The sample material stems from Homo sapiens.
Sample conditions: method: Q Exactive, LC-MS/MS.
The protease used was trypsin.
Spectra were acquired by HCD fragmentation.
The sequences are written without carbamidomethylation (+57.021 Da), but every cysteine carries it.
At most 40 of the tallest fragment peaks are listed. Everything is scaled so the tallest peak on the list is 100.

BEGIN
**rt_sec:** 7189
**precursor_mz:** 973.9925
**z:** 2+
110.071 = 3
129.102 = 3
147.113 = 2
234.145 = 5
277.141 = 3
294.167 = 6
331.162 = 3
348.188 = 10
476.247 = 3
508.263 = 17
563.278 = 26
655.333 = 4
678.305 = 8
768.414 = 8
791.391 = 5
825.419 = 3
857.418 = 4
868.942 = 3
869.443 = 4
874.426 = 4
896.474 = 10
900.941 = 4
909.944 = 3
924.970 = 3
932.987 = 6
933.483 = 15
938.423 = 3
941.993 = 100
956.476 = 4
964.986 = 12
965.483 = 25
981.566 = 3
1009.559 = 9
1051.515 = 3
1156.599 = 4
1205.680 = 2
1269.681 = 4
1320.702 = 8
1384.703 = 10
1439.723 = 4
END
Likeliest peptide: HRVDFLQLM[Oxidation]IDSQNSK
Match probability: 99%
Molecular formula: C83H135N25O27S; Error: +1.3 ppm; Observed mass: 1945.970 Da
Fragment assignments: imm. H at 110.071 | y1-H2O at 129.102 | y1 at 147.113 | y2 at 234.145 | b2-NH3 at 277.141 | b2 at 294.167 | y3-NH3 at 331.162 | y3 at 348.188 | y4 at 476.247 | b4 at 508.263 | y5 at 563.278 | b5 at 655.333 | y6 at 678.305 | b6 at 768.414 | y7 at 791.391 | b14 2+ at 857.418 | y8-CH4SO at 874.426 | b7 at 896.474 | b15 2+ at 900.941 | y8 at 938.423 | p-CH4SO 2+ at 941.993 | p-H2O 2+ at 964.986 | p-NH3 2+ at 965.483 | a8 at 981.566 | b8 at 1009.559 | y9 at 1051.515 | b9 at 1156.599 | b10-CH4SO at 1205.680 | b10 at 1269.681 | b11-CH4SO at 1320.702 | b11 at 1384.703 | y12 at 1439.723